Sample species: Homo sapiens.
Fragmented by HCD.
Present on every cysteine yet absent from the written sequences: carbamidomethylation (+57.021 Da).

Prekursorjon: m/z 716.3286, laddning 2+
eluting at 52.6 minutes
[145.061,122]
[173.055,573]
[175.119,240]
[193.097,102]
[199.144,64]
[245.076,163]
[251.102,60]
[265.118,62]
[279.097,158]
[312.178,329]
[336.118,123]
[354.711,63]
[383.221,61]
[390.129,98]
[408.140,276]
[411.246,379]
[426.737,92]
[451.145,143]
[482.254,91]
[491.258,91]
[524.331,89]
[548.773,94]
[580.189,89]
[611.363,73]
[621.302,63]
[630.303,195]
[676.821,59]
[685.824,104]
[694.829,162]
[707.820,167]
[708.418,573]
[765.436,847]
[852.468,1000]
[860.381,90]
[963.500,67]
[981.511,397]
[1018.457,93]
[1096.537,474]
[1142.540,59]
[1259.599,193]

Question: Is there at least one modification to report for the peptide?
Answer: Yes - carbamylation on the N-terminus.

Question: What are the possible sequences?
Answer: [Carbamyl]-EYDESGPSIVHR [firm, 99%]

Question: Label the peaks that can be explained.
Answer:
175.119: y1 +R
312.178: y2 +H
411.246: y3 +V
524.331: y4 +I
611.363: y5 +S
708.418: y6 +P
354.711: y6^2
765.436: y7 +G
383.221: y7^2
852.468: y8 +S
426.737: y8^2
981.511: y9 +E
491.258: y9^2
1096.537: y10 +D
548.773: y10^2
1259.599: y11 +Y
630.303: y11^2
173.055: b1 +[Carbamyl]-E
336.118: b2 +Y
451.145: b3 +D
580.189: b4 +E
963.500: y9-H2O
482.254: y9-H2O^2
621.302: y11-H2O^2
145.061: a1
707.820: precursor-NH3^2
245.076: int DE
251.102: int YD-CO
279.097: int YD
390.129: int YDE-H2O
408.140: int YDE

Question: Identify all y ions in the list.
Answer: y1, y2, y3, y4, y5, y6, y7, y8, y9, y10 and y11.

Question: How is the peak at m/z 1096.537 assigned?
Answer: At m/z 1096.537: y10, corresponding to the last 10 residues (DESGPSIVHR), charge 1+.